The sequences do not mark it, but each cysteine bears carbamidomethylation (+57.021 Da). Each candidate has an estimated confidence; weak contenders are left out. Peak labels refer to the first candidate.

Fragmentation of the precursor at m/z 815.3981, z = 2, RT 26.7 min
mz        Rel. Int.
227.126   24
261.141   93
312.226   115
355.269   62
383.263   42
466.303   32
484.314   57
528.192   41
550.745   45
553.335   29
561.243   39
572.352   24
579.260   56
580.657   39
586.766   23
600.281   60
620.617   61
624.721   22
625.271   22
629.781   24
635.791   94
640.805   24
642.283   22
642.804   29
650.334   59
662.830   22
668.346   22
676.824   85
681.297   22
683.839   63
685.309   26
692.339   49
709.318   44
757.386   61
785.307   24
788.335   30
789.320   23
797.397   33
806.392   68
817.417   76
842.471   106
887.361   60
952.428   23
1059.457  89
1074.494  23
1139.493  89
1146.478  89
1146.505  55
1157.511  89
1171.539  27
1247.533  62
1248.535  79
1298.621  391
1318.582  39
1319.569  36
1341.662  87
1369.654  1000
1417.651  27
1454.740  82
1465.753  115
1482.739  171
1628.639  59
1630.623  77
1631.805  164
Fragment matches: b13 at 1369.654, b12 at 1298.621, b14 at 1482.739, b3 at 312.226, b8 at 842.471, y2 at 261.141, y9 at 1059.457, y10 at 1146.478, a13 at 1341.662, b13-NH3++ at 676.824, a14 at 1454.740, y11 isotope at 1248.535, precursor-H2O++ at 806.392, a4 at 355.269, y11 at 1247.533, b5 at 484.314, y13++ at 709.318, b4 at 383.263, internal PEDDA at 528.192, y12 at 1318.582, b5-H2O at 466.303, y7 at 788.335, b6-H2O at 553.335, y13 at 1417.651, b12-H2O++ at 640.805
Ranked matches: {"LVVATSDRPEDDAIE": "99%"}
Chemical formula: C68H112N18O28
Monoisotopic mass: 1628.7893 Da
Explained intensity: 61%
Species: Caulobacter vibrioides
Cleavage: one end was not made by the enzyme
Residues whose order the peaks leave open: L1-V2, D7-R8, P9-D12

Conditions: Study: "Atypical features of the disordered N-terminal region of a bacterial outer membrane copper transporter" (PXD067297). Organism of origin: Caulobacter vibrioides NA1000. Sample conditions: strain: NA1000; medium: PYE. Proteolysis was carried out with trypsin. Recorded on timsTOF Pro.